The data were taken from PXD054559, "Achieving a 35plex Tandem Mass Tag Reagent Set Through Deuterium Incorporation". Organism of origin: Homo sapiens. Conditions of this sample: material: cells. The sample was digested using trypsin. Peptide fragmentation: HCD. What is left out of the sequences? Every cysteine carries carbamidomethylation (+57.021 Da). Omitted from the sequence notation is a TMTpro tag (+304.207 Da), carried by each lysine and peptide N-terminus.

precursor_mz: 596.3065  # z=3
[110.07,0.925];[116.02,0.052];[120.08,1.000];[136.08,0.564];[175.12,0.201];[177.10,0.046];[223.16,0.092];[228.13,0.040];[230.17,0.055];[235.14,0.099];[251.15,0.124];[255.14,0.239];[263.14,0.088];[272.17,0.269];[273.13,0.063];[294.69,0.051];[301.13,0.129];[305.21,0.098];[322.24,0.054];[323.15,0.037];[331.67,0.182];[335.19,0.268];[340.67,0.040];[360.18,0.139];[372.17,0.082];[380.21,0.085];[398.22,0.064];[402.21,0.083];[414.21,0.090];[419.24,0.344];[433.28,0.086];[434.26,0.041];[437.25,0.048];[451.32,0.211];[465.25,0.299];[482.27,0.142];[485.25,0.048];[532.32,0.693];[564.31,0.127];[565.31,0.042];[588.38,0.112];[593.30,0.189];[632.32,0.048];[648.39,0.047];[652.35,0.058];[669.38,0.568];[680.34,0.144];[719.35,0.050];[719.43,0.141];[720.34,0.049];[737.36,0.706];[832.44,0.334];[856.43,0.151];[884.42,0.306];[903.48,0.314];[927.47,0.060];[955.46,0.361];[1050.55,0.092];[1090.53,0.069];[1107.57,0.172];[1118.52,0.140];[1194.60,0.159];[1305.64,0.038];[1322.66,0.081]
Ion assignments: 175.12 y(1) | 272.17 y(2) | 419.24 y(3) | 532.32 y(4) | 669.38 y(5) | 335.19 y(5)++ | 832.44 y(6) | 903.48 y(7) | 1050.55 y(8) | 1107.57 y(9) | 1194.60 y(10) | 1322.66 y(11) | 465.25 b(1) | 593.30 b(2) | 680.34 b(3) | 737.36 b(4) | 884.42 b(5) | 955.46 b(6) | 1118.52 b(7) | 255.14 y(2)-NH3 | 402.21 y(3)-NH3 | 1305.64 y(11)-NH3 | 719.35 b(4)-H2O | 720.34 b(4)-NH3 | 437.25 a(1) | 565.31 a(2) | 856.43 a(5) | 927.47 a(6) | 1090.53 a(7) | 223.16 HL-CO internal | 251.15 HL internal | 273.13 YH-CO internal | 301.13 YH internal | 372.17 AYH internal | 398.22 HLF internal | 414.21 YHL internal | 485.25 AYHL internal | 110.07 imm. H | 120.08 imm. F | 136.08 imm. Y | 305.21 tag ion
Candidates, best first:
1) CQSGFAYHLFPR, probability 0.99
Formula: C76[13C]7H120N20[15N]2O20S; Monoisotopic mass: 1785.8945 Da; Mass error: +1.7 ppm; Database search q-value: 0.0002; Protein: ATP-dependent RNA helicase DHX30 (DHX30, Q7L2E3); Protein positions: 786-797; Species: Homo sapiens; Precursor neutral mass: 1785.898 Da